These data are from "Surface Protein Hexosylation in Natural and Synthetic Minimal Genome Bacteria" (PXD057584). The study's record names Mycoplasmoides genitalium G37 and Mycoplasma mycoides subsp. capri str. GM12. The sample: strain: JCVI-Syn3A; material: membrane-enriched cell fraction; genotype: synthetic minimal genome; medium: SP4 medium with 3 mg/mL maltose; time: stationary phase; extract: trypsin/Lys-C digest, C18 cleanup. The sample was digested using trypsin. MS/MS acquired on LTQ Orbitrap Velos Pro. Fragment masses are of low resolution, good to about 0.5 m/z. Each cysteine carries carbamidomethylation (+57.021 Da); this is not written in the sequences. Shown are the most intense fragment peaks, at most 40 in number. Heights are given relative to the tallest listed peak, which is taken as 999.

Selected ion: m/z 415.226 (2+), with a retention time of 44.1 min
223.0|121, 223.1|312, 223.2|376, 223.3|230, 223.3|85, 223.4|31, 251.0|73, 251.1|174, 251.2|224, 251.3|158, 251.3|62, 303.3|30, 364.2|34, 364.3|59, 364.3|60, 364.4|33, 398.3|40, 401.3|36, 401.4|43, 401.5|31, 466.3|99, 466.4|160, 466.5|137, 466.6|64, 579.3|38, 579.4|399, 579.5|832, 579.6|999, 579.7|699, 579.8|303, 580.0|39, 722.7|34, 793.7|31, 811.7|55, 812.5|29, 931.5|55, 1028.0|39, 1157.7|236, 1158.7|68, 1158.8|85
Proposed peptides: {"SYIYGVK": "85%"}
Modified residues: none
Chemical formula: C40H60N8O11
Bond coverage: 3 of 6
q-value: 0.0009
From protein: Small ribosomal subunit protein uS2 (rpsB, A0AAE2JTD0)
Peak labels: 223.2 [a2], 251.2 [b2], 303.3 [y3], 364.3 [b3], 466.4 [y4], 579.6 [y5]